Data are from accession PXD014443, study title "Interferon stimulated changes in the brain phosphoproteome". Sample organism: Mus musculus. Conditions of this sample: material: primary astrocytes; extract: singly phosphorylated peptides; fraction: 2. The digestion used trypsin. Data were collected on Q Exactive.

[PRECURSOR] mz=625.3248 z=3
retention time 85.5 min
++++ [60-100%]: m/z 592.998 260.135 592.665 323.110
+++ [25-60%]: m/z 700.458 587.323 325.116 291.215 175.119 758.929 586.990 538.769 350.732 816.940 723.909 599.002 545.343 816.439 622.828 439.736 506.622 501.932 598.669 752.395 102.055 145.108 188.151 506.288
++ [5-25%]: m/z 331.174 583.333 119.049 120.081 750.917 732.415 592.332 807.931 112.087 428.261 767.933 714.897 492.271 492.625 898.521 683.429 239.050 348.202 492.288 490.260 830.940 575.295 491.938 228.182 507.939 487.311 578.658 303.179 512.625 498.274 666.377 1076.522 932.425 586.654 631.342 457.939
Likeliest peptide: [+144.1021]-DAPFFRES[+79.9663]PVGRK[+144.1021], 0.99
Theoretical neutral mass: 1872.9491 Da | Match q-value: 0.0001 | Protein match: Periphilin-1 (Pphln1, Q8K2H1) | Position in protein: 140-152
Annotation: 291.22 (y_1), 700.46 (y_5), 350.73 (y_5^2+), 260.14 (b_1), 331.17 (b_2), 575.30 (b_4), 439.74 (b_6^2+), 487.31 (y_3-NH3), 683.43 (y_5-NH3), 898.52 (y_7-H3PO4), 758.93 (y_12-H3PO4^2+), 1076.52 (b_8-H3PO4), 538.77 (b_8-H3PO4^2+), 303.18 (a_2), 592.67 (prec-H3PO4^3+), 102.06 (imm. E), 112.09 (imm. R-NH3), 120.08 (imm. F), 145.11 (intact tag), 593.00 (prec-H3PO4^3+ iso1)